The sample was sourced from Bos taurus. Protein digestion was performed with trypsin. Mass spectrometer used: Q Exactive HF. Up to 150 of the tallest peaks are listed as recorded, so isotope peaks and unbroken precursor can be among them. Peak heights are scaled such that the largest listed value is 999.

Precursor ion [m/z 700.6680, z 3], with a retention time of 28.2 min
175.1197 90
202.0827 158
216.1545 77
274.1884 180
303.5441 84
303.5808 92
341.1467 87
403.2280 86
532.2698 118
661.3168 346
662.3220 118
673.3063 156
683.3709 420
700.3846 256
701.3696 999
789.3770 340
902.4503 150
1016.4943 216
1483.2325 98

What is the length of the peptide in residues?
Number of residues: 18.

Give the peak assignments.
175.1197 (y1), 274.1884 (y2), 403.2280 (y3), 532.2698 (y4), 661.3168 (y5), 789.3770 (y6), 902.4503 (y7), 1016.4943 (y8), 673.3063 (b6), 341.1467 (internal PNE), 662.3220 (y5 iso1)

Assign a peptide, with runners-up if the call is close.
AEKENTPNEANLQEEEVR
Est. probability: 0.99

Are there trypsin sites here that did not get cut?
Yes, 1; the enzyme did not cut after K3.

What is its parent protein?
RNA binding protein, mRNA processing factor (RBPMS, A0AAA9SL39), residues 298 to 315.

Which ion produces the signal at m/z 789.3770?
At m/z 789.3770 the ion is y6, which denotes the last 6 residues (QEEEVR), charge 1+.

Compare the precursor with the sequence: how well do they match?
Since the calculated m/z is 700.6662, the error works out to +2.6 ppm.